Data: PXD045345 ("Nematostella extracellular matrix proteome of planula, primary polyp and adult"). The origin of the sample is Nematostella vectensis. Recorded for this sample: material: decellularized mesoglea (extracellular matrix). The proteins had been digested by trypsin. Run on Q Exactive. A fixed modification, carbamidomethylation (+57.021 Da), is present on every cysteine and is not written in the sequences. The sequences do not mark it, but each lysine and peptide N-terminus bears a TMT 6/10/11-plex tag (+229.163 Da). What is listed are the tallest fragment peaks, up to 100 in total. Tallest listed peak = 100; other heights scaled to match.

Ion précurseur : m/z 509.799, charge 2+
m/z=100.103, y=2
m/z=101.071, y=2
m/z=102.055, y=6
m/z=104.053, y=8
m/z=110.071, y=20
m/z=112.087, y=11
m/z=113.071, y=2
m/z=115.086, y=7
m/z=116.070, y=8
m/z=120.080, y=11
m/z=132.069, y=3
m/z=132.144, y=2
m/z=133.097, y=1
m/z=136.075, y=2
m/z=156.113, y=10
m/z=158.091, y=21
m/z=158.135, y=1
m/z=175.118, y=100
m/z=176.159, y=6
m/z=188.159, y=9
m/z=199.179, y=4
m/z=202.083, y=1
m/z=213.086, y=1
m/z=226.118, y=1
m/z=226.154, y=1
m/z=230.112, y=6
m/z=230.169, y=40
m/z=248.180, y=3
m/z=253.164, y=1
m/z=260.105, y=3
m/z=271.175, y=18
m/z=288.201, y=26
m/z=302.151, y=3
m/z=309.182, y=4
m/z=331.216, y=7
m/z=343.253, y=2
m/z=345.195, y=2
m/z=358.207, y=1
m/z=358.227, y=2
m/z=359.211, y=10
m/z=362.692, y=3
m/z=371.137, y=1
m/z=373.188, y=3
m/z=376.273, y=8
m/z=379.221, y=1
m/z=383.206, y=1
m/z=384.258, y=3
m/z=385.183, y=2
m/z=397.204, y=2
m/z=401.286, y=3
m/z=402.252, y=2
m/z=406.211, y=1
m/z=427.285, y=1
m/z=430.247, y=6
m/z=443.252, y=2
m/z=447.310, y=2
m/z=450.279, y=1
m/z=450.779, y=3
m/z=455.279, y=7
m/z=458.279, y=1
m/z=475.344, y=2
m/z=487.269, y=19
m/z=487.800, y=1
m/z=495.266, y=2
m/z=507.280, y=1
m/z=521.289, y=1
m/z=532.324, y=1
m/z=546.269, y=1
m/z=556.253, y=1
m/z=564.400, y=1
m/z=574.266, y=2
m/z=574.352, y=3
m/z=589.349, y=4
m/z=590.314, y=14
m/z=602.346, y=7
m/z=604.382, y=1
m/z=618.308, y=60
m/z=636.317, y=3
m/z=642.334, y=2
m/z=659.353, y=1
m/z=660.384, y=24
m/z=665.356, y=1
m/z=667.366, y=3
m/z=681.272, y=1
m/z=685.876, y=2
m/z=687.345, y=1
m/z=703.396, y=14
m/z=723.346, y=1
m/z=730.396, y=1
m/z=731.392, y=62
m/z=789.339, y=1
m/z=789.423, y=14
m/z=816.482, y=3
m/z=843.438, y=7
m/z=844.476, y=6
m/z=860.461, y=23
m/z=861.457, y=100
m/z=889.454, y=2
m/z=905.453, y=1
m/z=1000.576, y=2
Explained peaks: y1 at 175.118, y2 at 288.201, y3 at 401.286, y4 at 532.324, y5 at 589.349, y6 at 660.384, b1 at 359.211, b2 at 430.247, b3 at 487.269, b4 at 618.308, b5 at 731.392, b6 at 844.476, y1-NH3 at 158.091, y2-NH3 at 271.175, y3-NH3 at 384.258, a1 at 331.216, a2 at 402.252, a4 at 590.314, a5 at 703.396, a6 at 816.482, int. AGM at 260.105, int. GML at 302.151, int. AGML at 373.188, imm E at 102.055, imm M at 104.053, imm R-NH3 at 112.087, cleaved tag at 230.169
Top candidate: EAGMLLR
Confidence: confident
Alternatives: none in contention
Modified residues: only the fixed ones | Elemental formula: C41[13C]4H80N11[15N]O12S | Calculated mass: 1017.5844 Da | Share of listed intensity explained: 58% | Protein: Acyl-CoA synthetase (NEMVEDRAFT_v1g209785, A7SBP2) | Location: 393-399 | Measured neutral mass: 1017.583 Da | Order not shown by the fragments: none